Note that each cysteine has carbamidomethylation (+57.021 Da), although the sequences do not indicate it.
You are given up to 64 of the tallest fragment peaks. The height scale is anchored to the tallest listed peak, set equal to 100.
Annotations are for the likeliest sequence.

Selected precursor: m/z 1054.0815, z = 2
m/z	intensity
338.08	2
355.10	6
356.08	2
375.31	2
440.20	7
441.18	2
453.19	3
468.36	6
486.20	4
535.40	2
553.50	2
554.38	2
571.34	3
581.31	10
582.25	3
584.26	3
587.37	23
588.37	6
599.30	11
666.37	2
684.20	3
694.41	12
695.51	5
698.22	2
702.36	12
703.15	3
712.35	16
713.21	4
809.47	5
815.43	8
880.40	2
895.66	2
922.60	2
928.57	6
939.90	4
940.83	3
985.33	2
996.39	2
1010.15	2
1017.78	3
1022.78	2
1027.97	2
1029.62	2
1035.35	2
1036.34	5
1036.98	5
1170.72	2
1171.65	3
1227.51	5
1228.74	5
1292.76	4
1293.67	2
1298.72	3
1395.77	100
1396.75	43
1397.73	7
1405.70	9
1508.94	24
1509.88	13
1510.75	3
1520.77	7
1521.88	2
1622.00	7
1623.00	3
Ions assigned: y3 (375.31), y5 (587.37), y6 (702.36), y7 (815.43), y8 (928.57), y10 (1170.72), y12 (1298.72), y13 (1395.77), y14 (1508.94), y15 (1622.00), b4 (486.20), b5 (599.30), b6 (712.35), b7 (809.47), b12 (1292.76), b13 (1405.70), b14 (1520.77), b3-H2O (355.10), b4-H2O (468.36), b5-H2O (581.31), b6-H2O (694.41), a5 (571.34), y5 isotope (588.37), b6 isotope (713.21), b12 isotope (1293.67), y13 isotope (1396.75), y14 isotope (1509.88), b14 isotope (1521.88), y15 isotope (1623.00)
Interpretation: EQDIILPAGLEILDPDSIR
Confidence in the match: almost certain
Chemical formula: C93H155N23O32 | Calculated monoisotopic mass: 2106.1208 Da | Mass error: +13.1 ppm | Matched intensity: 77% | Backbone bonds with an ion: 10 of 18 | Neutral mass: 2106.148 Da | Order not shown by the fragments: E1-I4, A8-G9, L10-E11, P15-D16, S17-R19

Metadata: Conditions of this sample: organism: Azotobacter chroococcum; strain: NCIMB 8003; material: cells. The digesting enzyme was trypsin. The instrument in this experiment was Orbitrap Fusion; ions were fragmented by CID. The fragment scans are low resolution (about ±0.5 m/z).